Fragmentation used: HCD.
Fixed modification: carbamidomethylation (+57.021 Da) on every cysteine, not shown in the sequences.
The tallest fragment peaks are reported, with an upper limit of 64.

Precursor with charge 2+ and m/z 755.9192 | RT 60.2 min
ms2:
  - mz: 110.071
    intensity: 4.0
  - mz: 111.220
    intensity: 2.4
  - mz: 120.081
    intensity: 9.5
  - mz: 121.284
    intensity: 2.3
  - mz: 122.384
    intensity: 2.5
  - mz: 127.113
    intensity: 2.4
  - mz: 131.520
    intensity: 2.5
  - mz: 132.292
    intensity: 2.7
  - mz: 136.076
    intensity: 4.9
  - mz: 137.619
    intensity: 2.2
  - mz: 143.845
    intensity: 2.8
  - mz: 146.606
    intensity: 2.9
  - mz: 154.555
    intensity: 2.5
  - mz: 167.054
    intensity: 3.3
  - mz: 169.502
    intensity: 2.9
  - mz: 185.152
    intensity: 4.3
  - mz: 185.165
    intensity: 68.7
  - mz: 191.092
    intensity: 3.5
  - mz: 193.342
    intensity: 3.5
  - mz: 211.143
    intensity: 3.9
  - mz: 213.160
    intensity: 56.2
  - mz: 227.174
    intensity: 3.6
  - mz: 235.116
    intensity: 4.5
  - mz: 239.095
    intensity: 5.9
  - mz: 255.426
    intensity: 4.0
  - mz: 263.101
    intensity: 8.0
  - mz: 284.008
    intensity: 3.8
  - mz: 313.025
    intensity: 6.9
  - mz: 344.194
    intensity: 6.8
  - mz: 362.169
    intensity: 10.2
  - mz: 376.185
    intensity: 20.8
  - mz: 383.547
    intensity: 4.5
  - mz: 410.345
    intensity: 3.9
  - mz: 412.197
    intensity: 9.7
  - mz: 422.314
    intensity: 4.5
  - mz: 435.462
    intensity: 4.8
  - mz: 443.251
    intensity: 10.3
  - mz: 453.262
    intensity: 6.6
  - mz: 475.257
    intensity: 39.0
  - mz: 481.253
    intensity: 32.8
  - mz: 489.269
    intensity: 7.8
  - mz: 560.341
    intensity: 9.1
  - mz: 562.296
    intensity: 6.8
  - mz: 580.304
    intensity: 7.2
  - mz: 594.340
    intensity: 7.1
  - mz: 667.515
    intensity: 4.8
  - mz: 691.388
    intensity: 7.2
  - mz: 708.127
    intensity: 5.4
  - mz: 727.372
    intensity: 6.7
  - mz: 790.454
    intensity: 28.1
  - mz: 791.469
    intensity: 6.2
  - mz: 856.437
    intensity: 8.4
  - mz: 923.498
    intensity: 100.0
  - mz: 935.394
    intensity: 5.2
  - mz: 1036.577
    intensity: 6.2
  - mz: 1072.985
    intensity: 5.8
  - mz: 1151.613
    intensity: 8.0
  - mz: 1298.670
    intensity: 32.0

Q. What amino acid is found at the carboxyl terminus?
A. The residue is aspartate (D).

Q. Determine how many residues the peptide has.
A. It has 13 residues.

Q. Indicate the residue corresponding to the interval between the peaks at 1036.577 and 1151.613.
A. The gap equals 115.036 and corresponds to aspartate (D), which has a residue mass of 115.027.

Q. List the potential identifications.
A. LVFDIPVFHPLVD - 99%

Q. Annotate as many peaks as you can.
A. 110.07 = imm. H | 120.08 = imm. F | 185.17 = a2 | 211.14 = internal IP | 213.16 = b2 | 263.10 = internal FD | 344.19 = internal PVF | 362.17 = internal VFD | 376.19 = internal FDI | 443.25 = y4 | 475.26 = b4 | 481.25 = internal PVFH | 562.30 = y5-H2O | 580.30 = y5 | 691.39 = internal PVFHPL | 727.37 = y6 | 923.50 = y8 | 1036.58 = y9 | 1151.61 = y10 | 1298.67 = y11

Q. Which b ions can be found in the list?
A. b2 and b4.

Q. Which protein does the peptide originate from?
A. AKT-interacting protein (AKTIP, Q9H8T0), residues 140 to 152.